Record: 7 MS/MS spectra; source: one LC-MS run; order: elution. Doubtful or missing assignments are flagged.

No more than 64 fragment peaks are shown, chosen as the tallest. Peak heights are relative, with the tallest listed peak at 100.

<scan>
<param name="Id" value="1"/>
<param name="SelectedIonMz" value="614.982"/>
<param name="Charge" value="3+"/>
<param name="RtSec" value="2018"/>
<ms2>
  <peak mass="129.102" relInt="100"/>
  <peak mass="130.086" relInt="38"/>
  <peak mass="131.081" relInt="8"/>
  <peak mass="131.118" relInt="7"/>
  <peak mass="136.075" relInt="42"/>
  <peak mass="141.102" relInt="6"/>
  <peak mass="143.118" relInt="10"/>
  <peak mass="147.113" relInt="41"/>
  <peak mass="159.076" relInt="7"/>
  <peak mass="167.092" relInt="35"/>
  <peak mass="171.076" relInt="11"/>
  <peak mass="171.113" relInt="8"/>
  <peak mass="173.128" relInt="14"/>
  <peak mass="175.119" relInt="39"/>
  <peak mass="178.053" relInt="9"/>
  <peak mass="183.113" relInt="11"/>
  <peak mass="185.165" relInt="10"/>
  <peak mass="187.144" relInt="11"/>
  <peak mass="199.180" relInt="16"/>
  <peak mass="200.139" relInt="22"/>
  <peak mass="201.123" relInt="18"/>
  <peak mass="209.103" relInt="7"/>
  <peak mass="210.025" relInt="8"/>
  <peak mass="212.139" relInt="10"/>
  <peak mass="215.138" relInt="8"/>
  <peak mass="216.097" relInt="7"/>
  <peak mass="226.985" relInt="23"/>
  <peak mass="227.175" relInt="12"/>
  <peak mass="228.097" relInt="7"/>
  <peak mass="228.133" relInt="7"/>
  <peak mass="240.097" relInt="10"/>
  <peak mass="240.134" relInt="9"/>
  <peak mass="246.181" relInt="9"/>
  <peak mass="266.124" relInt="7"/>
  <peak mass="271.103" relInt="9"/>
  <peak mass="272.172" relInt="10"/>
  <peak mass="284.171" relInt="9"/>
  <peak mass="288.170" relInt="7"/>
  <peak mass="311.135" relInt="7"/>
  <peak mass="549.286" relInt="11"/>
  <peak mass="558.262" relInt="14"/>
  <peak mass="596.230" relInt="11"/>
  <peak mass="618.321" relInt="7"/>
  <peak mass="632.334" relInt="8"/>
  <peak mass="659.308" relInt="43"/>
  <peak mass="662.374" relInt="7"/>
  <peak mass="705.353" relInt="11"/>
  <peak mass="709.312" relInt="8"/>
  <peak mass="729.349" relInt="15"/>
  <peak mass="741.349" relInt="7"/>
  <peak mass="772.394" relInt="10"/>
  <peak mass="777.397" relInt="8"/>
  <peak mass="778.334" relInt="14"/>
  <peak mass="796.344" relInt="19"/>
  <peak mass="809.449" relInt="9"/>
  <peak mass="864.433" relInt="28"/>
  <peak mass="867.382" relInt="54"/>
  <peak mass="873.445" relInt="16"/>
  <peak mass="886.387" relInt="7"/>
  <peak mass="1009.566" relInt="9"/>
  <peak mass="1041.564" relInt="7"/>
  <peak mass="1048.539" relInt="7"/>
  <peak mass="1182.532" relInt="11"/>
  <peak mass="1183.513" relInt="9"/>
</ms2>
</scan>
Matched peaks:
y1 +R: 175.12
y2 +P: 272.17
y4 +ND(+57.02): 558.26
y5 +T: 659.31
y6 +I: 772.39
y7 +T: 873.45
b2 +NI: 228.13
b6: 729.35
y9-NH3++: 549.29
a2: 200.14
Top hit: NIDRTELQTITND(+57.02)PR (favoured)

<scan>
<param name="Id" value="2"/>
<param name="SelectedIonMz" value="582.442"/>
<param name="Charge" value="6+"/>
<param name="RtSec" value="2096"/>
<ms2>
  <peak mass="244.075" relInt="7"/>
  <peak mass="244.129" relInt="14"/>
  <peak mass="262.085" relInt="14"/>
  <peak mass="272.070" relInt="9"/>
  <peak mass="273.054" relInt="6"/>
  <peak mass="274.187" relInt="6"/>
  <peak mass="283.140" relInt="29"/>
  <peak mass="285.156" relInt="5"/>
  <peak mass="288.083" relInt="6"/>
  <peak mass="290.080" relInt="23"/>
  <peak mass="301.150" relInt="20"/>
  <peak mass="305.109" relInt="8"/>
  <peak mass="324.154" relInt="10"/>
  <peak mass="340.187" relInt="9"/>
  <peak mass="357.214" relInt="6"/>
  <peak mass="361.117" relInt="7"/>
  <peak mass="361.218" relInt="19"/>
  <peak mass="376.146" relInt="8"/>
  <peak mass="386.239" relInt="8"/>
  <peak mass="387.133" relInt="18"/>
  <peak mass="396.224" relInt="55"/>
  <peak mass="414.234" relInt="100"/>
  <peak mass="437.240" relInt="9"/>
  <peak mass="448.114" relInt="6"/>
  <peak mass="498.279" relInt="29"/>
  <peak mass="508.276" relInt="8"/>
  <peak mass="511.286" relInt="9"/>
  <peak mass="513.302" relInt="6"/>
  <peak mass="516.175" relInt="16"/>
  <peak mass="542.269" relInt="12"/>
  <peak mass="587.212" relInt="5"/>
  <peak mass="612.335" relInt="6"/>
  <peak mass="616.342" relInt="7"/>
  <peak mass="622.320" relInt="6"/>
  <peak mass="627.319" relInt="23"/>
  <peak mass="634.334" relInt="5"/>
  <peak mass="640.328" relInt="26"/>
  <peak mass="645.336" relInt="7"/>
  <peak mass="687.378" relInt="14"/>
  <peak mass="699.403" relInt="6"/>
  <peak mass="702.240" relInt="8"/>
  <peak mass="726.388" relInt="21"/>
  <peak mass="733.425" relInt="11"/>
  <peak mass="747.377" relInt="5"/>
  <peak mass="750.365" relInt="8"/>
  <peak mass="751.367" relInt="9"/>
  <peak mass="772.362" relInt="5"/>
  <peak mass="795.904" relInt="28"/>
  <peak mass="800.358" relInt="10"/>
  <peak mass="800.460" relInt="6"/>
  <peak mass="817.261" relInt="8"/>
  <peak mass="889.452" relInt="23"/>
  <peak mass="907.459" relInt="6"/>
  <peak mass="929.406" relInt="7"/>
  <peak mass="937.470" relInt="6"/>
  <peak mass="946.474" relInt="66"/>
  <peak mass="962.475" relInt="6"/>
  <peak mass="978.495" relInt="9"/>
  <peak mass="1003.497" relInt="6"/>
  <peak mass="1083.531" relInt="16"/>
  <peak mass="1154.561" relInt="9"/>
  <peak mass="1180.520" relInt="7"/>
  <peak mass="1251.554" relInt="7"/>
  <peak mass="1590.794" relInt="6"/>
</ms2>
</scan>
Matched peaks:
y2 +VR: 274.19
y3 +S: 361.22
y4 +H: 498.28
y5 +E: 627.32
y6 +V: 726.39
y7 +Y: 889.45
y8 +G: 946.47
y9 +H: 1083.53
y9++: 542.27
y10 +A: 1154.56
y11++ +I: 634.33
y13++ +PE: 747.38
y14 +P: 1590.79
y14++: 795.90
b3 +(+57.02)-AVG: 285.16
internal DDG: 288.08
internal GDK: 301.15
internal PPE: 324.15
internal LPE: 340.19
internal DKL: 357.21
internal C(+57.02)EA: 361.12
internal PEC(+57.02): 387.13
internal GDKL: 414.23
internal PPEI: 437.24
internal DDGC(+57.02): 448.11
internal PPEIA: 508.28
internal PEC(+57.02)E: 516.18
internal PEC(+57.02)EA: 587.21
internal PPEIAH: 645.34
internal PEC(+57.02)EAD: 702.24
Top hit: (+57.02)-AVGDKLPEC(+57.02)EADDGC(+57.02)PKPPEIAHGYVEHSVR (outside chance)

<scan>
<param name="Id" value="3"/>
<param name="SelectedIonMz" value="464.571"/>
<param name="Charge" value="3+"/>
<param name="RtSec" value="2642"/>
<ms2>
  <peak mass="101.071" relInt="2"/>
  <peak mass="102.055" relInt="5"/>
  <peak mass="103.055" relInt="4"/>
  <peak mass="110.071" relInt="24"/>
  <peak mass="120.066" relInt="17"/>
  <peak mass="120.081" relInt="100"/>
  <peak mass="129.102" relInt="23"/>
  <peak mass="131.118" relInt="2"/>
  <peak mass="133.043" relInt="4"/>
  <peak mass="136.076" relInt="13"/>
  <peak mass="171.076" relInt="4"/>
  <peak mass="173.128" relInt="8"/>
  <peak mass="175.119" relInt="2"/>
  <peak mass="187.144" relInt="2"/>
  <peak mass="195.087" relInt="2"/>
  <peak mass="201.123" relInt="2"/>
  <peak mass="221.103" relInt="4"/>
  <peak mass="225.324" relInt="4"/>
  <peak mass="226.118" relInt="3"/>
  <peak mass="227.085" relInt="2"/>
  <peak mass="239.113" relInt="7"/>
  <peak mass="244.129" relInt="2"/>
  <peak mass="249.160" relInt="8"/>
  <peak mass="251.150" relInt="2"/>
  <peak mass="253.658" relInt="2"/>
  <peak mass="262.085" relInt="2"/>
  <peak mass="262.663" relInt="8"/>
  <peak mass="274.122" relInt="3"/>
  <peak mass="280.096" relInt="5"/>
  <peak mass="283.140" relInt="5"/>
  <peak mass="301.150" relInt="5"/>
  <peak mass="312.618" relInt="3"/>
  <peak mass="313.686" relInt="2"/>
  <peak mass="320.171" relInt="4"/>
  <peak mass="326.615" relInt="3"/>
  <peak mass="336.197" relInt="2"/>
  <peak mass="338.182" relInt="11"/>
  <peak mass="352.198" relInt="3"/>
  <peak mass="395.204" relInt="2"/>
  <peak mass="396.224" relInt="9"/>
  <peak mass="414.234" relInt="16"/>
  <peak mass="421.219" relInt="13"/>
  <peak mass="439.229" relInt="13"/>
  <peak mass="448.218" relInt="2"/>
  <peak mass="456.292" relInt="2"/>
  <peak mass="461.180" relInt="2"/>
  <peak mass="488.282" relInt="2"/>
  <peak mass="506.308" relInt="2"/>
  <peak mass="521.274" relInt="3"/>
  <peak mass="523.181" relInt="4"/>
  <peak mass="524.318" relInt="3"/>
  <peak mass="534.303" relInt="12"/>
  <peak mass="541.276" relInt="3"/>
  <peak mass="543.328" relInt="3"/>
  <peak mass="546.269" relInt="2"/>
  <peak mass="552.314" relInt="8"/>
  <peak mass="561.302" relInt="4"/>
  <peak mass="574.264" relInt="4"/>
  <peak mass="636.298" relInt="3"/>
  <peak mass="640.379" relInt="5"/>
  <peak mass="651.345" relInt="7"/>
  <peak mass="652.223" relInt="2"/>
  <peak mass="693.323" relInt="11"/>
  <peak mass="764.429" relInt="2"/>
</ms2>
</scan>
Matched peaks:
y1 +T: 120.07
y2 +C(+57.02): 280.10
y4 +KL: 521.27
y5 +D: 636.30
y6 +G: 693.32
b2 +SL: 201.12
b3 +H: 338.18
b4 +T: 439.23
b5 +L: 552.31
y1-H2O: 102.06
y2-H2O: 262.09
b3-H2O: 320.17
b4-H2O: 421.22
b5-H2O: 534.30
a2: 173.13
a5: 524.32
internal HT-H2O: 221.10
internal HT: 239.11
internal DK: 244.13
internal LH: 251.15
internal LC(+57.02): 274.12
internal GDK: 301.15
internal LHT: 352.20
internal GDKL: 414.23
internal FGDK: 448.22
Imm-H: 110.07
Imm-F: 120.08
Imm-C(cam): 133.04
Top hit: SLHTLFGDKLC(+57.02)T (secure)
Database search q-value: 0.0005; Order taken from the database: S1-L2, K9-L10

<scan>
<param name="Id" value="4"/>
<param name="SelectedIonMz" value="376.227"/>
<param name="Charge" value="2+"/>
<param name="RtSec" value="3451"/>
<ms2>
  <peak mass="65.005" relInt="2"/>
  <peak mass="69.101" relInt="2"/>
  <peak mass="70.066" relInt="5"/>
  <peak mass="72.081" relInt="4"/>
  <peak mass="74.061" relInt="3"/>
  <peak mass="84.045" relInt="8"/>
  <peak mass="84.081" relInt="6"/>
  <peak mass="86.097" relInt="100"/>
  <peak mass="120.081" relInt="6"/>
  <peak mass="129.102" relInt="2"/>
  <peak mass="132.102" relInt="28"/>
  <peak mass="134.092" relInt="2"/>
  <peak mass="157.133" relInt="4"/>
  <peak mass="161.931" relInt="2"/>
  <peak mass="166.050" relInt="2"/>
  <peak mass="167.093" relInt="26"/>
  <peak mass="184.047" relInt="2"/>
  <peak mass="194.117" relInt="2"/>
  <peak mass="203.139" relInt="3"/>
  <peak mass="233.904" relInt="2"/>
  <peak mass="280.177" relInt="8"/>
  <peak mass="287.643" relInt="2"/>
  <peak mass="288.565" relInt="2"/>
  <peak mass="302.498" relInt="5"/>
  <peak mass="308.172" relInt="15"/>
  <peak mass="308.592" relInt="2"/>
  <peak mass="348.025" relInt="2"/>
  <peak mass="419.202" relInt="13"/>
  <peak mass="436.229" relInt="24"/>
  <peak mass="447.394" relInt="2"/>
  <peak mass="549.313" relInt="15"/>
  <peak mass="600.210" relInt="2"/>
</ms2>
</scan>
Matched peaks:
y1 +L: 132.10
y2 +A: 203.14
b3 +GLH: 308.17
b5 +LQ: 549.31
a3: 280.18
Imm-Q-NH3: 84.05
Imm-L/I: 86.10
Top hit: GLHLQAL (favoured)

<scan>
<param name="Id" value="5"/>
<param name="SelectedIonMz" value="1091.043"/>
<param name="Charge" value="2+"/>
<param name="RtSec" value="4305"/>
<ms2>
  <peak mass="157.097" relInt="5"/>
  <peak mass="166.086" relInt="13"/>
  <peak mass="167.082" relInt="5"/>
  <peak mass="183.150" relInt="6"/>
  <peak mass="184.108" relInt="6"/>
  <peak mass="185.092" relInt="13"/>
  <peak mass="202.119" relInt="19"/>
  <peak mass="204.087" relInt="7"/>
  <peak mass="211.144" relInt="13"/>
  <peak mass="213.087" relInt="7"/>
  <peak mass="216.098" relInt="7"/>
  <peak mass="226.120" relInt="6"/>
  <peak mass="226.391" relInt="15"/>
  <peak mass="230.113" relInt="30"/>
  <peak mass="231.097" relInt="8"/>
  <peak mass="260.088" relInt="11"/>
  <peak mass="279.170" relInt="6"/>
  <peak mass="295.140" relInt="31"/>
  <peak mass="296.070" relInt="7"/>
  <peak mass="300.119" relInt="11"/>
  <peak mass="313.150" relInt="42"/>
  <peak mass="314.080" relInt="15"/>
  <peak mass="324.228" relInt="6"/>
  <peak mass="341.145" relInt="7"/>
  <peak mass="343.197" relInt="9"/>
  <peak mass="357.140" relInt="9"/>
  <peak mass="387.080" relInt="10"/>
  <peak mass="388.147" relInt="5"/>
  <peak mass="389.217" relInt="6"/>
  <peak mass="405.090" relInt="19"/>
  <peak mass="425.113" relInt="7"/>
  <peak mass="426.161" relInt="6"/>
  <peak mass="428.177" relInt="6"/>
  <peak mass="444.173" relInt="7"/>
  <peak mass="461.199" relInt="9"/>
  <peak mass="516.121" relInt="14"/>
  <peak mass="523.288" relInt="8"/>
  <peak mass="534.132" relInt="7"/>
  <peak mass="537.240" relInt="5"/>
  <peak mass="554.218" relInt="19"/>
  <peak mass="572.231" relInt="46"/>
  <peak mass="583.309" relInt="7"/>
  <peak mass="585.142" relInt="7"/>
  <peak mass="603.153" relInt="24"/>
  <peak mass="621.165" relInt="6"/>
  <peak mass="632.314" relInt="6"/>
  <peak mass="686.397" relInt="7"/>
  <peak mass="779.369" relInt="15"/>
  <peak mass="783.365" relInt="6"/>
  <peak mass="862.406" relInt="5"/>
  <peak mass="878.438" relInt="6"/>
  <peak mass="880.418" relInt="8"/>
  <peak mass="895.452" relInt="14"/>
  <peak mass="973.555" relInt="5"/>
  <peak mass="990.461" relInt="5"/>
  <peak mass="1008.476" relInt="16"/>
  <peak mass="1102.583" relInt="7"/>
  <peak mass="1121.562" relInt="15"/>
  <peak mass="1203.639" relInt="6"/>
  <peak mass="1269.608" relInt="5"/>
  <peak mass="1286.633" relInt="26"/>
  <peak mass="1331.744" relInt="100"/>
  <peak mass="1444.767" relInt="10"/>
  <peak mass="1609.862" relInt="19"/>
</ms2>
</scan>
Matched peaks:
y1 +F: 166.09
y2 +L: 279.17
y11: 1286.63
y14 +PLL: 1609.86
b3 +SGD: 260.09
b4 +P: 357.14
b5 +S: 444.17
b6 +Q: 572.23
b9 +PLL: 895.45
y3-H2O: 389.22
y11-NH3: 1269.61
b5-H2O: 426.16
b6-H2O: 554.22
internal PSQ-H2O: 295.14
internal DPS: 300.12
internal PSQ: 313.15
internal PLL: 324.23
internal TQL: 343.20
internal DPSQ: 428.18
internal PSQPL: 523.29
internal PQHSS: 537.24
internal PLLPQH: 686.40
Top hit: SGDPSQPLLPQHSSLETQLF (probable)
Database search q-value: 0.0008; Order taken from the database: S1-D3, P7-L9, P10-Q18

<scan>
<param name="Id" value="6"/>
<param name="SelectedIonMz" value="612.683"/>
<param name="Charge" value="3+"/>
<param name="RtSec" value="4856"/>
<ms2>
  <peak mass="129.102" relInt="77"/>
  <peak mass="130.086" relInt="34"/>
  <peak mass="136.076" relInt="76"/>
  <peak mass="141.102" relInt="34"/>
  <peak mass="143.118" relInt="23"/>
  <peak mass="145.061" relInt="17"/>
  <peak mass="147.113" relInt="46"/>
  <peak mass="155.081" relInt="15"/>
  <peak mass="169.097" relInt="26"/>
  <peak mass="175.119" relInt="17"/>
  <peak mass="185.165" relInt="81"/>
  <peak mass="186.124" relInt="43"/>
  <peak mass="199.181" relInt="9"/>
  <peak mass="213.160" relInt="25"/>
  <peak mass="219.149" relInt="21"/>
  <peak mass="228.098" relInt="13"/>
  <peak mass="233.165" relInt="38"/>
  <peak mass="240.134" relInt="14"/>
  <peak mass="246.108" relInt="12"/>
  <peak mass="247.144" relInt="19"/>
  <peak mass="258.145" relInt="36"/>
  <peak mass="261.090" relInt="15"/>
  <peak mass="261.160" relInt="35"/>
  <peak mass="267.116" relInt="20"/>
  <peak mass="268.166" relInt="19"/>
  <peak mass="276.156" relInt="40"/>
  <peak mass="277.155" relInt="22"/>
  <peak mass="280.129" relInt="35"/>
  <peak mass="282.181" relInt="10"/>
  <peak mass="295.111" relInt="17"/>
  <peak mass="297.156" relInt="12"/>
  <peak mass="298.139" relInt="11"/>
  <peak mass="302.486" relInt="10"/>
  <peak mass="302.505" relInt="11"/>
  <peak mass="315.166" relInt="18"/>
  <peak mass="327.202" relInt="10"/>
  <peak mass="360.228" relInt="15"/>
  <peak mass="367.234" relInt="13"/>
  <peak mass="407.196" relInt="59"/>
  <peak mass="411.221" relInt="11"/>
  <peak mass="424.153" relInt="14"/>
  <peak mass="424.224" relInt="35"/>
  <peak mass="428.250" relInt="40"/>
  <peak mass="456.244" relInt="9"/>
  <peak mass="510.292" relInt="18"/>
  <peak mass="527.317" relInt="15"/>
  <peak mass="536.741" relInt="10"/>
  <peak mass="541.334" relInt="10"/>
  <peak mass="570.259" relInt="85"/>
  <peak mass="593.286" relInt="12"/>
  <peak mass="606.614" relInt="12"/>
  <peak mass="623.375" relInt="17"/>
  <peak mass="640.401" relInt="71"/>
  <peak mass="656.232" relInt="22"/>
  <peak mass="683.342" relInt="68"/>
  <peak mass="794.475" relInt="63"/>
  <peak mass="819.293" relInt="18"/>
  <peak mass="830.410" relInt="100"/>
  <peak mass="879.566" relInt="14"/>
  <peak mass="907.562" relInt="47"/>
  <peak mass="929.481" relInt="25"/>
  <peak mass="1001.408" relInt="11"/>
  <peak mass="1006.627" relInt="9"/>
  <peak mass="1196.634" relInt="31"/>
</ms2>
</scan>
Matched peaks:
y1 +K: 147.11
y2 +E: 276.16
y3 +M: 407.20
y4 +Y: 570.26
y5 +L: 683.34
y6 +F: 830.41
y7 +V: 929.48
y10 +PGL: 1196.63
b2 +VL: 213.16
b4 +EK(+57.02): 527.32
b5 +L: 640.40
b7 +PG: 794.48
b8 +L: 907.56
b9 +V: 1006.63
y1-H2O: 129.10
y1-NH3: 130.09
y2-H2O: 258.15
b4-NH3: 510.29
b5-NH3: 623.38
b6-H2O++: 360.23
a2: 185.17
a8: 879.57
internal PG: 155.08
internal VF-CO: 219.15
internal FL-CO: 233.17
internal VF: 247.14
internal ME: 261.09
internal FL: 261.16
internal YM-CO: 267.12
internal LPG: 268.17
internal LY: 277.16
internal YM: 295.11
internal EK(+57.02)-H2O: 297.16
internal EK(+57.02): 315.17
internal PGLV: 367.23
internal YME: 424.15
internal FLY: 424.22
internal LEK(+57.02): 428.25
internal LEK(+57.02)L: 541.33
Imm-Y: 136.08
Top hit: VLEK(+57.02)LPGLVFLYMEK (outside chance); alternatively (+57.02)-VLEKLPGLVFLYMEK (outside chance); alternatively VLE(+57.02)KLPGLVFLYMEK (outside chance)
Too few site-determining ions to place the modification firmly.

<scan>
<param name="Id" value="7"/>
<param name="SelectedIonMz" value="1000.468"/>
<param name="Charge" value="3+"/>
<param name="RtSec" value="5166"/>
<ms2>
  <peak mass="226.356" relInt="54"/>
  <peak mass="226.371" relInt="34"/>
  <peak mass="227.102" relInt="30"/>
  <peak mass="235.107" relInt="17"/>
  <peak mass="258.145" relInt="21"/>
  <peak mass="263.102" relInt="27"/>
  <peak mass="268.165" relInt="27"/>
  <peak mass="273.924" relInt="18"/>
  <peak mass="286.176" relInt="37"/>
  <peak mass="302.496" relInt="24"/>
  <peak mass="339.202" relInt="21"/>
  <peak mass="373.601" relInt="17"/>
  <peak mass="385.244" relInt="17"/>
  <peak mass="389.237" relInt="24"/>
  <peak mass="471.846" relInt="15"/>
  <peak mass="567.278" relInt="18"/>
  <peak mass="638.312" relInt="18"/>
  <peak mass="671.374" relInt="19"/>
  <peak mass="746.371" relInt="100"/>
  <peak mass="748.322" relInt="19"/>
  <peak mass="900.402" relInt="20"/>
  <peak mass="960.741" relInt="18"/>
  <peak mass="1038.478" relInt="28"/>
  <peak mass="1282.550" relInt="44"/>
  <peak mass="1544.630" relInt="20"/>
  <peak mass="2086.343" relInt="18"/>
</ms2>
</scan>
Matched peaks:
y3 +LEK: 389.24
y6 +PEM: 746.37
y8 +YQ(+0.98): 1038.48
y10 +DE: 1282.55
y12 +DF: 1544.63
b3 +VSV: 286.18
b4 +V: 385.24
b7 +ANT: 671.37
y2-H2O: 258.15
b3-H2O: 268.17
internal Q(+0.98)P: 227.10
internal FD-CO: 235.11
internal FD: 263.10
internal PSGPVE: 567.28
Top hit: VSVVANTPSGPVEAFDFDEYQ(+0.98)PEMLEK (probable)
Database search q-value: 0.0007; Order taken from the database: V1-V3, A5-T7, P8-F15, D16-F17, D18-E19, Y20-Q21, P22-M24, L25-K27

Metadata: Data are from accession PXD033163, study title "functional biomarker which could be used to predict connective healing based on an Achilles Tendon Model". The biological source of the sample is Homo sapiens. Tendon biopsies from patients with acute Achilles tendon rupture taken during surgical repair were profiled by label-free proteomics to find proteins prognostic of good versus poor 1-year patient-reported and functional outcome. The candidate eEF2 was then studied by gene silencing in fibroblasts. Sample details: material: Achilles tendon biopsy; clinical group: acute Achilles tendon rupture; method: C18 nanoLC, Q Exactive HF, data-dependent HCD. The enzyme used for digestion was trypsin. Ion dissociation was performed by HCD.